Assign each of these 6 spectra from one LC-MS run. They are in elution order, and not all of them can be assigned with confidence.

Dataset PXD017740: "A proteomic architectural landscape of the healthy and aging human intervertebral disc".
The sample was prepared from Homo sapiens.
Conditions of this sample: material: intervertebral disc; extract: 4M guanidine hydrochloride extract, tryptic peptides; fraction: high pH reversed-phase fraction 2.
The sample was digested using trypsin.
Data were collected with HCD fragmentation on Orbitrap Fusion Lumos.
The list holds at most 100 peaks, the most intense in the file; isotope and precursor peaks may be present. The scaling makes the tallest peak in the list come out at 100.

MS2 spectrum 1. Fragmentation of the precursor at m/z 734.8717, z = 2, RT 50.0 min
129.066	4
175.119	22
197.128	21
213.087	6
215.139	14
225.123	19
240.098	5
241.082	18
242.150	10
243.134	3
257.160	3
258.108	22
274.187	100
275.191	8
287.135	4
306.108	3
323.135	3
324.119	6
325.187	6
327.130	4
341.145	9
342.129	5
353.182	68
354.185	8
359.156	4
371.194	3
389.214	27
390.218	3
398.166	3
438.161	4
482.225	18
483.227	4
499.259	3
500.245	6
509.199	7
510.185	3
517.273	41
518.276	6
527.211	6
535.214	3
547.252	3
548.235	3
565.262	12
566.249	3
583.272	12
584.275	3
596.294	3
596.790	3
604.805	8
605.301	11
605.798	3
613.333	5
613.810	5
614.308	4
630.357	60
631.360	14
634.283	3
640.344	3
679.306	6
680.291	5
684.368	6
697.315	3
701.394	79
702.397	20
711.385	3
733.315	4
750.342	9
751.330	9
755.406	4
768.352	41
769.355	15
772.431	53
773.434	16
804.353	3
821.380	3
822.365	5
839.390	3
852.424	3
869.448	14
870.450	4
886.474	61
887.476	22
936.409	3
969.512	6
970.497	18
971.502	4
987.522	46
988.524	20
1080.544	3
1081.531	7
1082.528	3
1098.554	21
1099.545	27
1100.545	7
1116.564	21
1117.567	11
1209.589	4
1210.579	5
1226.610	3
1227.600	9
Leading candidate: ELQE[Dehydrated]TNAALQDVR
Probability: 0.85
Modifications: dehydration on E4; Monoisotopic mass: 1467.7318 Da; Precursor error: -2.0 ppm; Species: Homo sapiens; Residues whose order the peaks leave open: E1-L2
Marked peaks:
y1 175.119
E[Dehydrated]T internal 213.087
a2 215.139
b2-H2O 225.123
QE[Dehydrated] internal 240.098
LQ internal 242.150
b2 243.134
y2-NH3 257.160
y2 274.187
y2 iso1 275.191
TNA internal 287.135
QE[Dehydrated]T-H2O internal 323.135
E[Dehydrated]TN internal 327.130
QE[Dehydrated]T internal 341.145
b3-H2O 353.182
b3-H2O iso1 354.185
b3 371.194
y3 389.214
y3 iso1 390.218
E[Dehydrated]TNA internal 398.166
b4 482.225
b4 iso1 483.227
y4-H2O 499.259
y4-NH3 500.245
y4 517.273
y4 iso1 518.276
b5-H2O 565.262
b5-NH3 566.249
b5 583.272
b5 iso1 584.275
y11-H2O++ 604.805
y11-NH3++ 605.301
y11-NH3++ iso1 605.798
y5-NH3 613.333
y11++ 613.810
y11++ iso1 614.308
y5 630.357
y5 iso1 631.360
b6-H2O 679.306
b6-NH3 680.291
y6-NH3 684.368
b6 697.315
y6 701.394
y6 iso1 702.397
b7-H2O 750.342
b7-NH3 751.330
y7-NH3 755.406
b7 768.352
b7 iso1 769.355
y7 772.431
y7 iso1 773.434
b8-H2O 821.380
b8-NH3 822.365
b8 839.390
y8-NH3 869.448
y8-NH3 iso1 870.450
y8 886.474
y8 iso1 887.476
y9-H2O 969.512
y9-NH3 970.497
y9-NH3 iso1 971.502
y9 987.522
y9 iso1 988.524
y10-NH3 1081.531
y10-NH3 iso1 1082.528
y10 1098.554
y11-NH3 1209.589
y11 1226.610

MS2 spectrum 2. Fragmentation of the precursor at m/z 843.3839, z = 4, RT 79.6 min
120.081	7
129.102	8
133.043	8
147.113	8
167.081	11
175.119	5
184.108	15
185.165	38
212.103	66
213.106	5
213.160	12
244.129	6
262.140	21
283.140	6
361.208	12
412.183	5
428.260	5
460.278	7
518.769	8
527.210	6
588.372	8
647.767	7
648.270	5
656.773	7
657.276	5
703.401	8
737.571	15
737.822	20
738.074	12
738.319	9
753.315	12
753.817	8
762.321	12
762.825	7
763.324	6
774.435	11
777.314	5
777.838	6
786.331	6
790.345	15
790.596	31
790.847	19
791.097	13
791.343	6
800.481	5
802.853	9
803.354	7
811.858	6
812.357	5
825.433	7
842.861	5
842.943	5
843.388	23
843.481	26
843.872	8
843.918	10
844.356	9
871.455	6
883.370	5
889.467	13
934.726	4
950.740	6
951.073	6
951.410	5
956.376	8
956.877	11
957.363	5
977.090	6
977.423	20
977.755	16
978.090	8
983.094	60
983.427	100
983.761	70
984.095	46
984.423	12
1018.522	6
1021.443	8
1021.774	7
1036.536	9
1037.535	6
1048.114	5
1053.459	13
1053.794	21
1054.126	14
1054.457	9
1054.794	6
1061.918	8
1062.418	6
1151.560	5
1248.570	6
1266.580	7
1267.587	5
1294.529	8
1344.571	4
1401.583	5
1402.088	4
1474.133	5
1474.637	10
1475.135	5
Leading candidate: LVPNPGQEDADRDGVGDVC[Carbamidomethyl]QD[Dehydrated]DFDADKVVDK
Probability: 0.45
Other contenders: LVPNPGQEDADRDGVGD[Dehydrated]VC[Carbamidomethyl]QDDFDADKVVDK, 0.15; LVPNPGQEDADRDGVGDVC[Carbamidomethyl]QDD[Dehydrated]FDADKVVDK, 0.05
Localization is not certain.
Marked peaks for the leading candidate:
imm F 120.081
y1-H2O 129.102
imm C(cam) 133.043
y1 147.113
a2 185.165
b2 213.160
y2-H2O 244.129
y2 262.140
PGQ internal 283.140
y3 361.208
PGQE internal 412.183
y4 460.278
y9++ 518.769
PGQED internal 527.210
y5 588.372
y6 703.401
y7 774.435
y29++++ 790.345
y29++++ iso1 790.596
y29++++ iso2 790.847
y29++++ iso3 791.097
p++++ 843.388
y8-H2O 871.455
y8 889.467
y26+++ 950.740
y26+++ iso1 951.073
y26+++ iso2 951.410
y27+++ 983.094
y27+++ iso1 983.427
y27+++ iso2 983.761
y27+++ iso3 984.095
y9-H2O 1018.522
y9 1036.536
y9 iso1 1037.535
y29+++ 1053.459
y29+++ iso1 1053.794
y29+++ iso2 1054.126
y29+++ iso3 1054.457
y10 1151.560
y11 1248.570
y27++ 1474.133
y27++ iso1 1474.637
y27++ iso2 1475.135

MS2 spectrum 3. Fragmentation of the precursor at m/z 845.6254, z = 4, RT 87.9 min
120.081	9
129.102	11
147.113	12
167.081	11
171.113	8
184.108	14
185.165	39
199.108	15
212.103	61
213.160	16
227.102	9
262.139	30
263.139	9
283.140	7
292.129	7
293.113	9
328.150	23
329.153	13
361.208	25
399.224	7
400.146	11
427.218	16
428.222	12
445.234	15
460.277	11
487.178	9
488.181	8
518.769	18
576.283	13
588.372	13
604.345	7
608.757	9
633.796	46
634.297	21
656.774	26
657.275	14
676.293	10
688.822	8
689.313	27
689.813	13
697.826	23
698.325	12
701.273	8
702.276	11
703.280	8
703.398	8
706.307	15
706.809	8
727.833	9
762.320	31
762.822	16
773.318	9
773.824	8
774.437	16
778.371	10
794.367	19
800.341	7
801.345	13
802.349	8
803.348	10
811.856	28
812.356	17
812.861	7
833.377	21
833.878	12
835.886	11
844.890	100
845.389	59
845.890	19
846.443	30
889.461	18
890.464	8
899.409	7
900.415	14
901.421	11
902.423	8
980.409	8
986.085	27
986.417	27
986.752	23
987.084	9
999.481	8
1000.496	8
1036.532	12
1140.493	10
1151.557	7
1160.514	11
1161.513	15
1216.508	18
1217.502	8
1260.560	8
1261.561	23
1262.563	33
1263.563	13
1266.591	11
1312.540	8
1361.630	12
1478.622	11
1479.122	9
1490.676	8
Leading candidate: LVPNPGQEDADRDGVGDVC[Trioxidation]QDDFDADKVVDK
Probability: 0.90
Modifications: trioxidation on C19; Monoisotopic mass: 3378.4794 Da; Precursor error: -2.0 ppm; Species: Homo sapiens; Residues whose order the peaks leave open: L1-V2, P3-N4, P5-V18
Marked peaks:
imm F 120.081
y1-H2O 129.102
y1 147.113
a2 185.165
b2 213.160
y2 262.139
PGQ internal 283.140
y3 361.208
RDGV internal 428.222
y8++ 445.234
y4 460.277
y9++ 518.769
y10++ 576.283
y5 588.372
y11++ 633.796
y11++ iso1 634.297
y12-H2O++ 688.822
y12-NH3++ 689.313
y12-NH3++ iso1 689.813
y12++ 697.826
y12++ iso1 698.325
y6 703.398
y13++ 773.318
y13++ iso1 773.824
y7 774.437
y8 889.461
y8 iso1 890.464
y27+++ 986.085
y27+++ iso1 986.417
y27+++ iso2 986.752
y27+++ iso3 987.084
y9 1036.532
y10 1151.557
y11 1266.591
y27++ 1478.622
y27++ iso1 1479.122

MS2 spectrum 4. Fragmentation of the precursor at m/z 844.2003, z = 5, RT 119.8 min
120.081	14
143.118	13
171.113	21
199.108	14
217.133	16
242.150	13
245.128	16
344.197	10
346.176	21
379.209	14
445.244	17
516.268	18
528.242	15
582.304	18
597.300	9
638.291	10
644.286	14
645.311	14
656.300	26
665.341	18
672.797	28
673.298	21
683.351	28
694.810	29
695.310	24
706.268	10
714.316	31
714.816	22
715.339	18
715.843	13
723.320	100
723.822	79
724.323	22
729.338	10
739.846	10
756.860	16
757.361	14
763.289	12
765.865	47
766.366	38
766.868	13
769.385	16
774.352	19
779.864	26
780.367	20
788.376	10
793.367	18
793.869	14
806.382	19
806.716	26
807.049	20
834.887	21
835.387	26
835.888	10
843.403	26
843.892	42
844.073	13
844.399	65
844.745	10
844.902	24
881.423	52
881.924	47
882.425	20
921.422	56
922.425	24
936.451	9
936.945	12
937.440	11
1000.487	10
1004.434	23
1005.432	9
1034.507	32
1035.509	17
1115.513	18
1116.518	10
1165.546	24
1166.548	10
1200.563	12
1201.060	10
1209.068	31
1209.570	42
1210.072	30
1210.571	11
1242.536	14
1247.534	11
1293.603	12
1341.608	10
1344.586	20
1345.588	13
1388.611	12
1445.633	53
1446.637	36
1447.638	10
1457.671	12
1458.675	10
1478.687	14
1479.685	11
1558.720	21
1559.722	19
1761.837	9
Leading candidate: TPFVTHPGYDTGN[Deamidated]GIQLPGTSGQQPSVGQQMIFEEHGFR at M+1
Probability: 0.90
Modifications: deamidation on N13; Monoisotopic mass: 4214.9756 Da; Species: Homo sapiens; Residues whose order the peaks leave open: T1-P2, T5-H6, P7-Y9, T11-N13, Q16-L17, P18-Q24, P25-V27, G28-Q29, G37-R39
Marked peaks:
imm F 120.081
a2 171.113
b2 199.108
PF-CO internal 217.133
IQ internal 242.150
PF internal 245.128
PFV internal 344.197
b3 346.176
y3 379.209
b4 445.244
y4 516.268
PGTSGQ internal 528.242
PFVTH internal 582.304
PSVGQQ internal 597.300
y5 645.311
b6-H2O 665.341
b6 683.351
b13++ 694.810
b13++ iso1 695.310
b14-H2O++ 714.316
b14-H2O++ iso1 714.816
b14++ 723.320
b14++ iso1 723.822
b14++ iso2 724.323
y12++ 739.846
y6 774.352
b15++ 779.864
b15++ iso1 780.367
y22+++ 806.382
y22+++ iso1 806.716
y22+++ iso2 807.049
b16-H2O++ 834.887
b16-H2O++ iso1 835.387
b16-H2O++ iso2 835.888
y15++ 881.423
y15++ iso1 881.924
y15++ iso2 882.425
y7 921.422
y7 iso1 922.425
y16-H2O++ 936.451
y16-H2O++ iso1 936.945
y16-H2O++ iso2 937.440
b9 1000.487
y8 1034.507
y8 iso1 1035.509
b10 1115.513
b10 iso1 1116.518
y9 1165.546
y9 iso1 1166.548
y22-NH3++ 1200.563
y22-NH3++ iso1 1201.060
y22++ 1209.068
y22++ iso1 1209.570
y22++ iso2 1210.072
y22++ iso3 1210.571
y10 1293.603
b13 1388.611
b14 1445.633
b14 iso1 1446.637
b14 iso2 1447.638
y12 1478.687
y12 iso1 1479.685
b15 1558.720
b15 iso1 1559.722
y15 1761.837

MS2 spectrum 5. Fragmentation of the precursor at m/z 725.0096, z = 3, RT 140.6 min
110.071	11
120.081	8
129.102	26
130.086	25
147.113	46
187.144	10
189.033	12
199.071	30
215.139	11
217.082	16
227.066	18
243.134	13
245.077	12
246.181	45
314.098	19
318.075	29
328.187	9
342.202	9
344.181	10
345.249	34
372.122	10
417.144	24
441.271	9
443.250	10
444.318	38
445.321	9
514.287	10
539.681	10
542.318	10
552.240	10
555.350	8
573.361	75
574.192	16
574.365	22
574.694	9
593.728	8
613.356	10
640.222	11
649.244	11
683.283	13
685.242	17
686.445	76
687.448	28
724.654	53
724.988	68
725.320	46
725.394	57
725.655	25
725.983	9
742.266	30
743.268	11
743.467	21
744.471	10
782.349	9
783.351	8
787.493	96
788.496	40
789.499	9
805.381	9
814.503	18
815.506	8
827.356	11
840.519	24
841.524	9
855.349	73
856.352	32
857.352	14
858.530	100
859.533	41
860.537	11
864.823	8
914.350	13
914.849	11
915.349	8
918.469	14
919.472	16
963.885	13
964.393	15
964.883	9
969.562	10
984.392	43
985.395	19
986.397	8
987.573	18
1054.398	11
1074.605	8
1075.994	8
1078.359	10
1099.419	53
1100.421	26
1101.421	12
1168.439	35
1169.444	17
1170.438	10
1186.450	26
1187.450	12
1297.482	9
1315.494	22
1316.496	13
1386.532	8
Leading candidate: [Formyl]-C[Carbamidomethyl]EVMHGIEDSEATLEVVVK
Probability: 0.90
Modifications: formylation on the N-terminus and carbamidomethylation on C1; Monoisotopic mass: 2172.0079 Da; Precursor error: -0.4 ppm; Species: Homo sapiens; Residues whose order the peaks leave open: M4-H5
Marked peaks:
imm H 110.071
y1-H2O 129.102
y1-NH3 130.086
y1 147.113
TL-CO internal 187.144
b1 189.033
SE-H2O internal 199.071
TL internal 215.139
SE internal 217.082
ED-H2O internal 227.066
IE internal 243.134
ED internal 245.077
y2 246.181
b2 318.075
EVV internal 328.187
LEV internal 342.202
TLE internal 344.181
y3 345.249
b3 417.144
LEVV internal 441.271
TLEV internal 443.250
y4 444.318
y4 iso1 445.321
y5-H2O 555.350
y5 573.361
y5 iso1 574.365
b10++ 593.728
b11-H2O++ 649.244
b5 685.242
y6 686.445
y6 iso1 687.448
b6 742.266
b6 iso1 743.268
y7 787.493
y7 iso1 788.496
y7 iso2 789.499
a7 827.356
y8-H2O 840.519
y8-H2O iso1 841.524
b7 855.349
b7 iso1 856.352
b7 iso2 857.352
y8 858.530
y8 iso1 859.533
y8 iso2 860.537
y17-H2O++ 919.472
y9-H2O 969.562
b8 984.392
b8 iso1 985.395
b8 iso2 986.397
y9 987.573
y10 1074.605
b9 1099.419
b9 iso1 1100.421
b9 iso2 1101.421
b10-H2O 1168.439
b10-H2O iso1 1169.444
b10-H2O iso2 1170.438
b10 1186.450
b10 iso1 1187.450
b11-H2O 1297.482
b11 1315.494
b11 iso1 1316.496
b12 1386.532

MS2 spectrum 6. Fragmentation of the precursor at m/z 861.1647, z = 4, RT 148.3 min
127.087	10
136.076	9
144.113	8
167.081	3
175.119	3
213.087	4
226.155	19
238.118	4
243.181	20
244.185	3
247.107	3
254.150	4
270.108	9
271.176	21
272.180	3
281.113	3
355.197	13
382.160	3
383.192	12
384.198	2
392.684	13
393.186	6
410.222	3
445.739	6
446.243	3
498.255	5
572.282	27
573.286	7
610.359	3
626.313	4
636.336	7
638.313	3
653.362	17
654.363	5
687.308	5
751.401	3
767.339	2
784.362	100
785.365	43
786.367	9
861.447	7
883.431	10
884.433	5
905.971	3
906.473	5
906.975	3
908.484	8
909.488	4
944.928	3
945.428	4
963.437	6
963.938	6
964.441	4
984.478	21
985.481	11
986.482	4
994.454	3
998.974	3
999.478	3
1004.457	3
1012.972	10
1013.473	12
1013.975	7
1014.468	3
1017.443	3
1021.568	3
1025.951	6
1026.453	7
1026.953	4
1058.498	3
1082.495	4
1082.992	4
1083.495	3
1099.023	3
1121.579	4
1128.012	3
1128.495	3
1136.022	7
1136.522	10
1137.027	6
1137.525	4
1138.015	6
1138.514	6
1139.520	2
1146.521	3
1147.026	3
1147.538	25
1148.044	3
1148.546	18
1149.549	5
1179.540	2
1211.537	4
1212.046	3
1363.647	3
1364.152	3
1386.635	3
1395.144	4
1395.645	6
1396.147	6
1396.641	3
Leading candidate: K[Carbamyl]VPDGLPSALEQLYM[Oxidation]EHNNVYTVPDSYFR
Probability: 0.50
Other contenders: [Carbamyl]-KVPDGLPSALEQLYM[Oxidation]EHNNVYTVPDSYFR, 0.35
Localization is not certain.
Species: Homo sapiens
Marked peaks for the leading candidate:
b2-H2O++ 127.087
imm Y 136.076
a1 144.113
y1 175.119
PD internal 213.087
a2 243.181
a2 iso1 244.185
b2-NH3 254.150
PDG internal 270.108
b2 271.176
b2 iso1 272.180
GLPS internal 355.197
PDGL internal 383.192
PDGL internal iso1 384.198
y6++ 392.684
y6++ iso1 393.186
b8-H2O++ 410.222
b9-H2O++ 445.739
b9-H2O++ iso1 446.243
PSALE internal 498.255
y4 572.282
y4 iso1 573.286
PSALEQ internal 626.313
b6-NH3 636.336
b6 653.362
b6 iso1 654.363
y5 687.308
y6-NH3 767.339
y6 784.362
y6 iso1 785.365
y6 iso2 786.367
y7 883.431
y7 iso1 884.433
b9 908.484
b9 iso1 909.488
y8 984.478
y8 iso1 985.481
y8 iso2 986.482
y16-NH3++ 1017.443
b10 1021.568
y16++ 1025.951
y16++ iso1 1026.453
y16++ iso2 1026.953
y17++ 1082.495
y17++ iso1 1082.992
y17++ iso2 1083.495
y18-NH3++ 1138.015
y18-NH3++ iso1 1138.514
y18++ 1146.521
y18++ iso1 1147.026
y9 1147.538
y9 iso1 1148.546
y9 iso2 1149.549
y23-NH3++ 1386.635
y23++ 1395.144
y23++ iso1 1395.645
y23++ iso2 1396.147
y23++ iso3 1396.641